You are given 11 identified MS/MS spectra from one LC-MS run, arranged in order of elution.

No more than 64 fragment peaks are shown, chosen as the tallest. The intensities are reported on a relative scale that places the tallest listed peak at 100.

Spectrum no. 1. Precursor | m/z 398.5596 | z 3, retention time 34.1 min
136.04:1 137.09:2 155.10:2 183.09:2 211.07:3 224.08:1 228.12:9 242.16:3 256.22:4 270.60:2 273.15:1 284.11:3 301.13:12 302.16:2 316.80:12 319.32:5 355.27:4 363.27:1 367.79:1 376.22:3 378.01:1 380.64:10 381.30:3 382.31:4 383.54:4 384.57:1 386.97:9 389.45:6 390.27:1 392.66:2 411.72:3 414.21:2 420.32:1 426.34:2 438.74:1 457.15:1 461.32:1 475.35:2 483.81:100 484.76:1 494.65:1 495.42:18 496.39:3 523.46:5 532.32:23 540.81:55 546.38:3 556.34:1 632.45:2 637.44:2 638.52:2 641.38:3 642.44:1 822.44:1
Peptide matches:
* LNYR(+10.01)PNAVAR(+10.01), probability 99%
Formula: C39[13C]12H84N10[15N]8O14
Theoretical neutral mass: 1192.6580 Da
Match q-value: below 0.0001
Protein's organism: Staphylococcus aureus
Observed mass: 1192.657 Da
Fragment matches: {"256.22": "y2", "355.27": "y3", "483.81": "y8++", "540.81": "y9++", "228.12": "b2", "211.07": "b2-NH3"}

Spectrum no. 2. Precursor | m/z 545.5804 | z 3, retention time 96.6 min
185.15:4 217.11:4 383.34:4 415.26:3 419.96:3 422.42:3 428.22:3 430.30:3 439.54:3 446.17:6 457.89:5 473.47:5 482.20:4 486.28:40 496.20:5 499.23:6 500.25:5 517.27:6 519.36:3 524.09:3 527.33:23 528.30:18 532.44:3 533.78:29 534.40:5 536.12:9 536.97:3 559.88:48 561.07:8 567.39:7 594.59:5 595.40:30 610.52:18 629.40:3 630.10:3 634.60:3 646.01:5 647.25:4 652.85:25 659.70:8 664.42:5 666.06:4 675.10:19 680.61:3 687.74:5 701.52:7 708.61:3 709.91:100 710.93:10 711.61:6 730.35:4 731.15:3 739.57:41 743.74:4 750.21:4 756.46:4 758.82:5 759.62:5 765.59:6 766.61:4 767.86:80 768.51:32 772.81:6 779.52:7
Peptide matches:
* TDNDAFGAYLHMGGR(+10.01), probability 99%
Formula: C63[13C]6H101N17[15N]4O23S
Theoretical neutral mass: 1633.7183 Da
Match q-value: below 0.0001
Protein's organism: Staphylococcus aureus
Observed mass: 1633.719 Da
Fragment matches: {"185.15": "y1", "430.30": "y4", "567.39": "y5", "486.28": "y9++", "559.88": "y10++", "595.40": "y11++", "652.85": "y12++", "709.91": "y13++", "217.11": "b2", "446.17": "b4", "517.27": "b5", "664.42": "b6", "659.70": "b12-H2O++"}

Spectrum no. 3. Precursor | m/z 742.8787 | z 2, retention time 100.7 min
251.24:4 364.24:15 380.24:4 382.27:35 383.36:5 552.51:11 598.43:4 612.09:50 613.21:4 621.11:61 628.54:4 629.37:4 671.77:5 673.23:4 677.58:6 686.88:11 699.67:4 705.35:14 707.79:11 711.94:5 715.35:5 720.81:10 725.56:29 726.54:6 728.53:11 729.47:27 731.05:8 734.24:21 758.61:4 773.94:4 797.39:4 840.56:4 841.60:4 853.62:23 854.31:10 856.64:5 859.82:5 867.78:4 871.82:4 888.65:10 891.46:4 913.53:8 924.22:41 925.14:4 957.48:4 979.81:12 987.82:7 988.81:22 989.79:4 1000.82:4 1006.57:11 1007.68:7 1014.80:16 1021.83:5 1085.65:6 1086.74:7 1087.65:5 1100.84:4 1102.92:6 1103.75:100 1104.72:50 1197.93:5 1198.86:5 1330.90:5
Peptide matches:
* MLHPFMPFVTEK(+8.01), probability 99%
Formula: C64[13C]6H105N13[15N]2O16S2
Theoretical neutral mass: 1483.7447 Da
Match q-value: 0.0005
Protein's organism: Staphylococcus aureus
Observed mass: 1483.743 Da
Fragment matches: {"728.53": "y6", "1006.57": "y8", "1103.75": "y9", "552.51": "y9++", "621.11": "y10++", "677.58": "y11++", "382.27": "b3", "854.31": "b7", "1085.65": "y9-H2O", "1086.74": "y9-NH3", "612.09": "y10-H2O++", "364.24": "b3-H2O", "598.43": "a5", "729.47": "a6", "734.24": "prec-H2O++", "383.36": "b3 M+1", "1007.68": "y8 M+1", "1087.65": "y9-NH3 M+1", "1104.72": "y9 M+1"}

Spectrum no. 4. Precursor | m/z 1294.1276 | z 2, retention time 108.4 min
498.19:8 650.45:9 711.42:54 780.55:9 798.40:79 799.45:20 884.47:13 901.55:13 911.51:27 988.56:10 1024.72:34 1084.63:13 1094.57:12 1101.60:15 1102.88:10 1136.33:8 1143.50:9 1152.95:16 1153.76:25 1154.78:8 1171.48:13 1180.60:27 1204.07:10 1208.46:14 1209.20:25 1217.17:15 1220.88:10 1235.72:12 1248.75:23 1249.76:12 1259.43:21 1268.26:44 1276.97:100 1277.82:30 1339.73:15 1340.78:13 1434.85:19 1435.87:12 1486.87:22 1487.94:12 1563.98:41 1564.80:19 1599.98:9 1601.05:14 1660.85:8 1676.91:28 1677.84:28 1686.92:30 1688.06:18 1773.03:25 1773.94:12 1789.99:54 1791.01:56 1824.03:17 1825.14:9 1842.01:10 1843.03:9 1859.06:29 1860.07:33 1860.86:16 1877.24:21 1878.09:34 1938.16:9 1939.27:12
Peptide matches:
* NNGGGHLNHSLFWELLSPNSEEK(+8.01), probability 99%
Formula: C107[13C]6H167N31[15N]2O37
Theoretical neutral mass: 2586.2343 Da
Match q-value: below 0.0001
Protein's organism: Staphylococcus aureus
Observed mass: 2586.241 Da
Fragment matches: {"711.42": "y6", "798.40": "y7", "911.51": "y8", "1024.72": "y9", "1153.76": "y10", "1339.73": "y11", "1486.87": "y12", "1599.98": "y13", "1686.92": "y14", "1824.03": "y15", "1938.16": "y16", "1094.57": "y18++", "650.45": "b7", "901.55": "b9", "988.56": "b10", "1101.60": "b11", "1248.75": "b12", "1434.85": "b13", "1563.98": "b14", "1676.91": "b15", "1789.99": "b16", "780.55": "y7-H2O", "884.47": "b9-NH3", "1084.63": "b11-NH3", "1773.03": "b16-NH3", "1859.06": "b17-H2O", "799.45": "y7 M+1", "1154.78": "y10 M+1", "1249.76": "b12 M+1", "1340.78": "y11 M+1", "1435.87": "b13 M+1", "1487.94": "y12 M+1", "1564.80": "b14 M+1", "1677.84": "b15 M+1", "1688.06": "y14 M+1", "1773.94": "b16-NH3 M+1", "1791.01": "b16 M+1", "1825.14": "y15 M+1", "1860.07": "b17-H2O M+1", "1939.27": "y16 M+1"}

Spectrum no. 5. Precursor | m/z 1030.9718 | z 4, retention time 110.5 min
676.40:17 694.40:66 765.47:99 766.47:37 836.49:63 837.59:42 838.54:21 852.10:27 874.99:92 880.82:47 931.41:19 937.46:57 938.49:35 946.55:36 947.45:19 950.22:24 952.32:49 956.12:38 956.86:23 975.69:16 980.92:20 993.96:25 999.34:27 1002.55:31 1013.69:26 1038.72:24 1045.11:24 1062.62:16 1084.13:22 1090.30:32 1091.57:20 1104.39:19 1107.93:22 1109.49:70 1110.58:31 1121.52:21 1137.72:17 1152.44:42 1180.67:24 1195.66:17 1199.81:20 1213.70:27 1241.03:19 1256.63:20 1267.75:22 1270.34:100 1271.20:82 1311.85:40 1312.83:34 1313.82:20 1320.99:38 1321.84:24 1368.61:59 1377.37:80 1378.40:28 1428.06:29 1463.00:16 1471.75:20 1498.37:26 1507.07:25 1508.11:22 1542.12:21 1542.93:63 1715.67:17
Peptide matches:
* IGETHEGASQMDWMEQEQDR(+10.01)GITITSAATTAAWEGHR(+10.01), probability 99%
Formula: C159[13C]12H262N44[15N]8O62S2
Theoretical neutral mass: 4119.8554 Da
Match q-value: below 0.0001
Protein's organism: Staphylococcus aureus
Observed mass: 4119.858 Da
Fragment matches: {"694.40": "y5", "765.47": "y6", "836.49": "y7", "937.46": "y8", "1038.72": "y9", "1109.49": "y10", "1180.67": "y11", "1267.75": "y12", "1368.61": "y13", "956.12": "y25+++", "1152.44": "y31+++", "1241.03": "y33+++", "1256.63": "b12", "852.10": "b15++", "1213.70": "b21++", "1270.34": "b22++", "1320.99": "b23++", "880.82": "b23+++", "1377.37": "b24++", "1428.06": "b25++", "952.32": "b25+++", "1507.07": "b27++", "1542.12": "b28++", "676.40": "y5-H2O", "1091.57": "y10-H2O", "766.47": "y6 M+1", "837.59": "y7 M+1", "938.49": "y8 M+1", "1110.58": "y10 M+1"}

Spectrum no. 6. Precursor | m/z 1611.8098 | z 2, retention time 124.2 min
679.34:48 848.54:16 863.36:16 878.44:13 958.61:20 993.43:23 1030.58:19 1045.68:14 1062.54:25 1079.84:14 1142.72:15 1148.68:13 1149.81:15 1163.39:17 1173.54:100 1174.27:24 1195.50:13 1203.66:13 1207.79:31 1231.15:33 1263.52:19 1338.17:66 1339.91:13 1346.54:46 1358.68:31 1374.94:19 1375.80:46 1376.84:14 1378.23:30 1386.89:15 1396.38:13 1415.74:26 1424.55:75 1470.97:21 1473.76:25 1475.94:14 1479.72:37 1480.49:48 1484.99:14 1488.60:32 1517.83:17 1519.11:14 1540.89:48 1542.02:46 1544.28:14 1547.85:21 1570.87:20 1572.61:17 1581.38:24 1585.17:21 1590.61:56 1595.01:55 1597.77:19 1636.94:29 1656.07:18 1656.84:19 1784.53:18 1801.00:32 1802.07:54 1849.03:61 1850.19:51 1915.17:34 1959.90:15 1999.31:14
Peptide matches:
* TFQGVTEDSTNEIFLR(+10.01)PETAQGIFVNYK(+8.01), probability 85%
* anything else, probability 15%
Formula: C132[13C]12H218N30[15N]6O47
Theoretical neutral mass: 3221.6000 Da
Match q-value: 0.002
Protein's organism: Staphylococcus aureus
Observed mass: 3221.605 Da
Fragment matches: {"848.54": "y7", "1148.68": "y10", "1374.94": "y12", "1540.89": "y13", "1801.00": "y15", "1173.54": "y20++", "878.44": "b8", "1849.03": "b16", "1396.38": "b25++", "958.61": "y8-H2O", "1030.58": "y9-NH3", "1636.94": "y14-NH3", "1163.39": "b11-NH3", "1542.02": "y13 M+1", "1850.19": "b16 M+1"}

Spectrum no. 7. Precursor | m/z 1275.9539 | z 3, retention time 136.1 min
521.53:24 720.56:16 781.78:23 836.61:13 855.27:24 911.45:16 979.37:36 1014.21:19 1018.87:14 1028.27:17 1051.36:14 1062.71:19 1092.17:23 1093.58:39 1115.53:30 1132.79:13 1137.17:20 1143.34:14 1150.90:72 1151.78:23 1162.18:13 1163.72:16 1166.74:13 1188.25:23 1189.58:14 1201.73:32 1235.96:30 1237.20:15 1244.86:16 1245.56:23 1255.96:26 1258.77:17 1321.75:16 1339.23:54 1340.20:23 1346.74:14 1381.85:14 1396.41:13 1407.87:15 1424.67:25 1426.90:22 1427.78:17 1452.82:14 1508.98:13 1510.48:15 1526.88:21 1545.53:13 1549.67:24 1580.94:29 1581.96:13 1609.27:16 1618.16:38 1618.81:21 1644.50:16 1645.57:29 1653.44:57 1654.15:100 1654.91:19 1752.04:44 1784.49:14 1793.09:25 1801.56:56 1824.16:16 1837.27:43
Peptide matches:
* AAEESR(+10.01)EQIEDAIQGADMVFVTSGMGGGTGTGAAPVVAK(+8.01), probability 90%
Formula: C147[13C]12H259N39[15N]6O59S2
Theoretical neutral mass: 3824.8316 Da
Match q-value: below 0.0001
Observed mass: 3824.840 Da
Fragment matches: {"521.53": "y5", "720.56": "y8", "979.37": "y11", "1093.58": "y13", "1526.88": "y18", "911.45": "b8", "1452.82": "b13", "1580.94": "b14", "855.27": "b16++", "1244.86": "b23++", "1618.16": "b33++", "1653.44": "b34++", "1407.87": "y17-H2O", "1092.17": "b20-H2O++", "1644.50": "b34-H2O++", "1150.90": "b21++ or y14", "1321.75": "y16-NH3 or b12-H2O", "1581.96": "b14 M+1"}

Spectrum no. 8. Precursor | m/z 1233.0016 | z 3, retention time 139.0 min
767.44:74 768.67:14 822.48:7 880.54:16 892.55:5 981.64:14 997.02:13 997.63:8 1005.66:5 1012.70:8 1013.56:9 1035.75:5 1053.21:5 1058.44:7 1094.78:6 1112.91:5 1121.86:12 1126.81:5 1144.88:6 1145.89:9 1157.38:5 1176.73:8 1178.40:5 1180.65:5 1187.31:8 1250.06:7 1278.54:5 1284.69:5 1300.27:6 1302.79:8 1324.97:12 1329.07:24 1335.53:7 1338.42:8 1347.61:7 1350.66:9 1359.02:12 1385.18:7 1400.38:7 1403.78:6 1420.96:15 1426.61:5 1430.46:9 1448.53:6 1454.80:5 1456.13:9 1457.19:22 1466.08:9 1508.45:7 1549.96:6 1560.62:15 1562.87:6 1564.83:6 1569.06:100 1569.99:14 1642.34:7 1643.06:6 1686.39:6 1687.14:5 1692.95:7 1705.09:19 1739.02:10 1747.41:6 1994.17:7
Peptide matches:
* LNVSFPQAALGDEIK(+8.01)IPTLNNEVMLTIPAGTQTGK(+8.01), probability 99%
Formula: C151[13C]12H270N38[15N]4O52S
Theoretical neutral mass: 3695.9779 Da
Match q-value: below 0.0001
Protein's organism: Staphylococcus aureus
Observed mass: 3695.983 Da
Fragment matches: {"767.44": "y8", "880.54": "y9", "981.64": "y10", "1094.78": "y11", "1324.97": "y13", "997.02": "y19++", "1121.86": "y21++", "1300.27": "y24++", "1329.07": "y25++", "1420.96": "y27++", "1569.06": "y30++", "1705.09": "b16", "1187.31": "b22++", "1359.02": "b25++", "1466.08": "b27++", "1692.95": "b32++", "1400.38": "b26-H2O++"}

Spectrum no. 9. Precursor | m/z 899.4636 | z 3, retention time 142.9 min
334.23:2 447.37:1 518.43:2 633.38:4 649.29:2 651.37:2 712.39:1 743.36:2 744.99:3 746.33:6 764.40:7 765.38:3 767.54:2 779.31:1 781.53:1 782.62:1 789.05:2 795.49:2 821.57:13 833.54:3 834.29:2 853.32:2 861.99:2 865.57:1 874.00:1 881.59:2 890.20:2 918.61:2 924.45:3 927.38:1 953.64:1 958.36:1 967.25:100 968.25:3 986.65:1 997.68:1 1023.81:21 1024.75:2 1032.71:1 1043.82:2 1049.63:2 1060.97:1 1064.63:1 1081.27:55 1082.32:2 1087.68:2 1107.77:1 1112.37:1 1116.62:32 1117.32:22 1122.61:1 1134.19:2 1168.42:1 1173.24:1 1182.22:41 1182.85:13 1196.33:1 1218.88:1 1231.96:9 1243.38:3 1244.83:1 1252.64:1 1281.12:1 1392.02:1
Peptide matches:
* SFVMADLPGLIEGASDGVGLGHQFLR(+10.01), probability 90%
Formula: C114[13C]6H188N28[15N]4O36S
Theoretical neutral mass: 2695.3667 Da
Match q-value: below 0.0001
Protein's organism: Staphylococcus aureus
Observed mass: 2695.369 Da
Fragment matches: {"890.20": "y17++", "967.25": "y19++", "1023.81": "y20++", "1081.27": "y21++", "1116.62": "y22++", "1182.22": "y23++", "1231.96": "y24++", "821.57": "y24+++", "334.23": "b3", "764.40": "b7", "633.38": "b6-H2O", "746.33": "b7-H2O", "765.38": "b7 M+1"}

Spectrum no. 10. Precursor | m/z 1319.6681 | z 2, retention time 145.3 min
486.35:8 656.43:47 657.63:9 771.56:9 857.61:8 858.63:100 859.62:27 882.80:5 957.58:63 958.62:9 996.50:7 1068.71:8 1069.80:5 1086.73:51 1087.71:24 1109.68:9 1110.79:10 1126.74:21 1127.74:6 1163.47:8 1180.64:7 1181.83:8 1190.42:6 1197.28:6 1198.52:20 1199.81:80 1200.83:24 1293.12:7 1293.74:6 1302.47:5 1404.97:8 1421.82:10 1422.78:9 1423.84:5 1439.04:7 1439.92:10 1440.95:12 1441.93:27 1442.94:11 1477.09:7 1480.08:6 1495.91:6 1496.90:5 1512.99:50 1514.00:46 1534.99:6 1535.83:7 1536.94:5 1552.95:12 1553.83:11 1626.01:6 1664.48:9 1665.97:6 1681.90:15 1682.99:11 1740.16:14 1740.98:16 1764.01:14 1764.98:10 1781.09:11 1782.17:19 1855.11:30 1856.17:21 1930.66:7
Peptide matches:
* IENQEGIDNIAEILEVSDGLMVAR(+10.01), probability 99%
Formula: C105[13C]6H186N26[15N]4O41S
Theoretical neutral mass: 2637.3195 Da
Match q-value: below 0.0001
Protein's organism: Staphylococcus aureus
Observed mass: 2637.322 Da
Fragment matches: {"486.35": "y4", "656.43": "y6", "771.56": "y7", "858.63": "y8", "957.58": "y9", "1086.73": "y10", "1199.81": "y11", "1441.93": "y13", "1512.99": "y14", "1626.01": "y15", "1740.16": "y16", "1855.11": "y17", "1126.74": "b10", "1439.92": "b13", "1552.95": "b14", "1681.90": "b15", "1781.09": "b16", "1181.83": "y11-H2O", "1495.91": "y14-NH3", "996.50": "b9-NH3", "1109.68": "b10-NH3", "1180.64": "b11-NH3", "1421.82": "b13-H2O", "1534.99": "b14-H2O", "1535.83": "b14-NH3", "1764.01": "b16-NH3", "657.63": "y6 M+1", "859.62": "y8 M+1", "958.62": "y9 M+1", "1087.71": "y10 M+1", "1127.74": "b10 M+1", "1200.83": "y11 M+1", "1422.78": "b13-H2O M+1", "1442.94": "y13 M+1", "1496.90": "y14-NH3 M+1", "1514.00": "y14 M+1", "1536.94": "b14-NH3 M+1", "1553.83": "b14 M+1", "1682.99": "b15 M+1", "1740.98": "y16 M+1", "1764.98": "b16-NH3 M+1", "1856.17": "y17 M+1"}

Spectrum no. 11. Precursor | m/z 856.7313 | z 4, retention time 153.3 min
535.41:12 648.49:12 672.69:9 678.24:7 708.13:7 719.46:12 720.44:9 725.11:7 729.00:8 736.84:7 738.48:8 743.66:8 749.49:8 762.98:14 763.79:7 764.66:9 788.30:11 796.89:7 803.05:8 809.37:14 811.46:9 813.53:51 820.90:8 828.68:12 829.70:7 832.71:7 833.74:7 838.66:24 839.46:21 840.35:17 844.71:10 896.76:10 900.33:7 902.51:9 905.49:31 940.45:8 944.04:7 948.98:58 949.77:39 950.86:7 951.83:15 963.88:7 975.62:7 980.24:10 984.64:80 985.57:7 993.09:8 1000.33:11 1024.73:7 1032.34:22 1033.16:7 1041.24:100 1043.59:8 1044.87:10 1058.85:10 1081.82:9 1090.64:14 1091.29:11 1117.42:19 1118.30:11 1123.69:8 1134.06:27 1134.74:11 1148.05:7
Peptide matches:
* LGK(+8.01)VEIAPEVLSVIASIATSEVEGITGHFAELK(+8.01), probability 90%
Formula: C142[13C]12H255N33[15N]4O49
Theoretical neutral mass: 3422.8883 Da
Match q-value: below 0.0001
Protein's organism: Staphylococcus aureus
Observed mass: 3422.896 Da
Fragment matches: {"809.37": "y7", "762.98": "y14++", "813.53": "y15++", "905.49": "y17++", "948.98": "y18++", "984.64": "y19++", "1041.24": "y20++", "1134.06": "y22++", "535.41": "b5", "648.49": "b6", "719.46": "b7", "672.69": "b13++", "729.00": "b14++", "764.66": "b15++", "900.33": "b18++", "1058.85": "b21++"}

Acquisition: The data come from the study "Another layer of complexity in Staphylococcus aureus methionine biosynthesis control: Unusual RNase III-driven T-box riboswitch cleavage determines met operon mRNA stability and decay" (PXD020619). Organism: Staphylococcus aureus subsp. aureus str. Newman. Proteolytic enzyme: trypsin. Note that fragmentation was by CID. Fragment m/z values are accurate only to about 0.5.